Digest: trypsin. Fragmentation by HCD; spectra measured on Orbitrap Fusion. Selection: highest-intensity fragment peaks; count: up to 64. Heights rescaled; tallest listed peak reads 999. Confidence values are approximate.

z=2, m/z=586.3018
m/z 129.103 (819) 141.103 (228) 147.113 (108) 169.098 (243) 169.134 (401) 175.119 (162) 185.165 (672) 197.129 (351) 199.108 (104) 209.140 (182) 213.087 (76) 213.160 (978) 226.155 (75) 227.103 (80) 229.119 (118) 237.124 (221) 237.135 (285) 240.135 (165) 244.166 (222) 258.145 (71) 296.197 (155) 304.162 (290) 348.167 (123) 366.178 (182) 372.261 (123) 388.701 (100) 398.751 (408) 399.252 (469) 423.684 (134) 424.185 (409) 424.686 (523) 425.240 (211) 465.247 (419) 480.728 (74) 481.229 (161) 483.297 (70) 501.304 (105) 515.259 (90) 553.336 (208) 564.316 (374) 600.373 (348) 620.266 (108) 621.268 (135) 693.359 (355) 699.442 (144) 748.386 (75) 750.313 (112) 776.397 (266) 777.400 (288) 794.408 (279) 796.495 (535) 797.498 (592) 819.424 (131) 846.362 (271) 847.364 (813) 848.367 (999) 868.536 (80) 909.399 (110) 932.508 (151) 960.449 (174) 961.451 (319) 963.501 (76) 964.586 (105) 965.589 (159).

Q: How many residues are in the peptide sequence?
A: Residues: 10.

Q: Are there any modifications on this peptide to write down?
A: None to report.

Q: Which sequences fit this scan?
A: IVLPESNDER - 0.99

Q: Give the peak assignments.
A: y(1) (175.12), a(2) (185.17), b(2) (213.16), y(2) (304.16), y(7)++ (423.68), y(5) (620.27), y(7) (846.36)

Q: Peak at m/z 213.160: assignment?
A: You are looking at b(2) at m/z 213.160, which corresponds to the first 2 residues (IV), charge 1+.

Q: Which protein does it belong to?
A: Phosphate acetyltransferase (CFH80_06145, A0A2D3WD30, Sulfurospirillum cavolei), residues 390 to 399; number of other genes with the same peptide: 1.